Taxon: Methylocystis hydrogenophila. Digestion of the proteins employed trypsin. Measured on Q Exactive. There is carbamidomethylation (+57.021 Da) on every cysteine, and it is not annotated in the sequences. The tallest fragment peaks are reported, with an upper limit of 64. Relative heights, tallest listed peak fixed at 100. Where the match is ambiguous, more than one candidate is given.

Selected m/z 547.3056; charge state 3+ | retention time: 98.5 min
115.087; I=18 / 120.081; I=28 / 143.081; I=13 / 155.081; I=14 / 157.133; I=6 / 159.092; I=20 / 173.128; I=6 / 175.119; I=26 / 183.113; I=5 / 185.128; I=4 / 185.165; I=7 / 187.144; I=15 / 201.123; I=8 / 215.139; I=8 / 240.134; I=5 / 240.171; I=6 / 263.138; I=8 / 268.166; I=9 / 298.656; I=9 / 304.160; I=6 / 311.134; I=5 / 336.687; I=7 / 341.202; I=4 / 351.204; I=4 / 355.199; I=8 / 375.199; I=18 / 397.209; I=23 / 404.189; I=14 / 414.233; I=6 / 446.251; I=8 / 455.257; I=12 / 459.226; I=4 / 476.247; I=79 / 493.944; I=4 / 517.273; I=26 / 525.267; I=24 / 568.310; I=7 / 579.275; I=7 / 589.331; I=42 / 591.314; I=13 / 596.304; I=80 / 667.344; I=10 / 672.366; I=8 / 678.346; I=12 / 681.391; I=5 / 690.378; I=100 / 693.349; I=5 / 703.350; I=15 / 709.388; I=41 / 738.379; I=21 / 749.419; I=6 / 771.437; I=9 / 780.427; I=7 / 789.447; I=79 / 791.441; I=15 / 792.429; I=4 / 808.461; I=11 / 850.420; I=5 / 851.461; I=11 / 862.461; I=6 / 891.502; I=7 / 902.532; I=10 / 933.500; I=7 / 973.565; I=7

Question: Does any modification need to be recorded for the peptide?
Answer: No reportable modification.

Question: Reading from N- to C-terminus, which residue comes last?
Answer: R = arginine.

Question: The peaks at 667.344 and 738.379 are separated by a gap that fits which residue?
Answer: The step is 71.035; alanine (A) has residue mass 71.037 and matches it.

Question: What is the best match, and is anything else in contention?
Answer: {"AAPGIEQAIVTLTAER": "high"}

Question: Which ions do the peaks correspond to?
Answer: a2 115.087, b2 143.081, internal PG 155.081, internal AI-28 157.133, internal VT-28 173.128, y1 175.119, internal VT-18 183.113, internal AI 185.128, internal TL-28 187.144, internal VT 201.123, internal TL 215.139, b3 240.134, internal PGI 268.166, y2 304.160, y6-18(2+) 336.687, y3 375.199, internal PGIE 397.209, y4 476.247, internal PGIEQ 525.267, y5 589.331, internal PGIEQA 596.304, b7 667.344, y6-18 672.366, y6 690.378, b8 738.379, y14(2+) 749.419, y7-18 771.437, y7 789.447, b9 851.461, y8 902.532, b10-17 933.500, y9 973.565

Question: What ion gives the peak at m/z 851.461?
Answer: That peak, m/z 851.461, is b9: the first 9 residues (AAPGIEQAI), charge 1+.

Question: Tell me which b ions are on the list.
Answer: b2, b3, b7, b8 and b9.

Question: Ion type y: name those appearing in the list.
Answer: y1, y2, y3, y4, y5, y6, y7, y8, y9 and y14.